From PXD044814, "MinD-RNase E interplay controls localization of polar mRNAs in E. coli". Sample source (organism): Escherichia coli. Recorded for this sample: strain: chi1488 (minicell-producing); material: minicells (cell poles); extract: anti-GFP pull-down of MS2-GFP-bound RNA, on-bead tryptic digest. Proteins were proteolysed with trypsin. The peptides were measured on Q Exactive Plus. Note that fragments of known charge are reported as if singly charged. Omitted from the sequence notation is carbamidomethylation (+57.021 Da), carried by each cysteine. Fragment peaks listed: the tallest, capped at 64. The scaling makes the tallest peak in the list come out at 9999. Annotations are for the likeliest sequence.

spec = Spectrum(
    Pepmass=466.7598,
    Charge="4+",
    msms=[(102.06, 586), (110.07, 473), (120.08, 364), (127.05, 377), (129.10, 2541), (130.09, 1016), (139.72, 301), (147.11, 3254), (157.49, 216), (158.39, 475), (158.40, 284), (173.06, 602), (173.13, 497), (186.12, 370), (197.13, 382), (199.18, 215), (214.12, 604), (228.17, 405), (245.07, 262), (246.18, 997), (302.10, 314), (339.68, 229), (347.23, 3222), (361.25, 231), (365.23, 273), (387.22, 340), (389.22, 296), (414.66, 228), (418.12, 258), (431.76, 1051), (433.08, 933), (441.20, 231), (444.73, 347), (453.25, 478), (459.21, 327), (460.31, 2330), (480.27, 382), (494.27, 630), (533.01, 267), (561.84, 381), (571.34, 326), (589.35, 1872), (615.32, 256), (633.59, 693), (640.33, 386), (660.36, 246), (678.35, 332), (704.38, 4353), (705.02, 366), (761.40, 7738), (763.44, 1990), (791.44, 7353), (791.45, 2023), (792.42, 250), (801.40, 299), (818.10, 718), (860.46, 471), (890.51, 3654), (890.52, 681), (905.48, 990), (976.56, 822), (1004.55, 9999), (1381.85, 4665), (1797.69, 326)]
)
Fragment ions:
147.11: y1
246.18: y2
347.23: y3
460.31: y4
589.35: y5
704.38: y6
761.40: y7
860.46: y8
228.17: b2
365.23: b3
678.35: b6
339.68: b6^2
791.44: b7
890.51: b8
1004.55: b9
129.10: y1-H2O
130.09: y1-NH3
571.34: y5-H2O
387.22: b7-H2O^2
494.27: b9-NH3^2
801.40: b15-NH3^2
763.44: a7
976.56: a9
173.06: int. GD
186.12: int. VN-CO
214.12: int. VN
245.07: int. DE
302.10: int. GDE
459.21: int. DEIT
640.33: int. PSEIVN
102.06: Imm-E
110.07: Imm-H
Candidate: VKHPSEIVNVGDEITVK
Chance of being right: 0.99
Mods: none
Theoretical neutral mass: 1863.0102 Da
Precursor mass error: -0.0 ppm
Bonds covered: 13 of 16
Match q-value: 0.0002
From protein: Small ribosomal subunit protein bS1 (rpsA, P0AG69)
Protein positions: 228-244
Observed mass: 1863.010 Da